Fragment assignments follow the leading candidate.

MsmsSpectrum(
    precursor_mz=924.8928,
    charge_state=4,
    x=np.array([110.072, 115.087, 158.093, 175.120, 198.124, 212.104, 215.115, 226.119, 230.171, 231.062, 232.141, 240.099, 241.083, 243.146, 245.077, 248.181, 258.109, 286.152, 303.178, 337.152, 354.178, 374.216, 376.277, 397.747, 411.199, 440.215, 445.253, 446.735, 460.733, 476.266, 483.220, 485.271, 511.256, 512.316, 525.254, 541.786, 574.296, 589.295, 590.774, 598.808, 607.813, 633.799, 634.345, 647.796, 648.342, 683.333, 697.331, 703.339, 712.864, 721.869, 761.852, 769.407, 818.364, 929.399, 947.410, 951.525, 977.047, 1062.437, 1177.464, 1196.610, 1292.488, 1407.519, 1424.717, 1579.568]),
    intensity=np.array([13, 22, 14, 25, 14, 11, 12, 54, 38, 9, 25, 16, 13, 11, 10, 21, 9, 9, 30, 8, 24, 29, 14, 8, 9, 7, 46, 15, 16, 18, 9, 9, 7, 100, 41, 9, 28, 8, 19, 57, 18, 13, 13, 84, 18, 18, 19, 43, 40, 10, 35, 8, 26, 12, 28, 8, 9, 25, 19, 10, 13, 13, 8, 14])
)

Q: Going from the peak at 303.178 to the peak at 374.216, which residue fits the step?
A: A difference of 71.038 is observed; it matches alanine (A), residue mass 71.037.

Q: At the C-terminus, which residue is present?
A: Residue: arginine (R).

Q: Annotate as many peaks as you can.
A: 175.12 (y1 +R) | 232.14 (y2 +G) | 303.18 (y3 +A) | 374.22 (y4 +A) | 445.25 (y5 +A) | 574.30 (y6 +E) | 703.34 (y7 +E) | 818.36 (y8 +D) | 947.41 (y9 +E) | 1062.44 (y10 +D) | 1177.46 (y11 +D) | 1292.49 (y12 +D) | 1407.52 (y13 +D) | 1579.57 (y15 +GD) | 354.18 (b4++) | 411.20 (b6++ +GG) | 460.73 (b7++ +V) | 525.25 (b8++ +E) | 590.77 (b9++ +M) | 647.80 (b10++ +N) | 697.33 (b11++ +V) | 761.85 (b12++ +E) | 158.09 (y1-NH3) | 215.12 (y2-NH3) | 286.15 (y3-NH3) | 929.40 (y9-H2O) | 512.32 (b3-H3PO4) | 951.53 (b8-H3PO4) | 476.27 (b8-H3PO4++) | 541.79 (b9-H3PO4++) | 1196.61 (b10-H3PO4) | 598.81 (b10-H3PO4++) | 648.34 (b11-H3PO4++) | 1424.72 (b12-H3PO4) | 712.86 (b12-H3PO4++) | 769.41 (b13-H3PO4++) | 198.12 (internal-PQ-CO) | 212.10 (internal-PGG) | 226.12 (internal-PQ) | 231.06 (internal-DD) | 240.10 (internal-QE-H2O) | 245.08 (internal-DE) | 258.11 (internal-QE) | 440.22 (internal-PGGVE) | 483.22 (internal-PQQE) | 230.17 (whole tag)

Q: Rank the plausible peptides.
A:
1) (+229.16)-RGS(+79.97)PGGVEMNVELPQQEGDDDDDEDEEAAAGR | 0.99

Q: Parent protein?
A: BLOC-1-related complex subunit 6 (Borcs6, Q9D6W8), residues 128 to 159.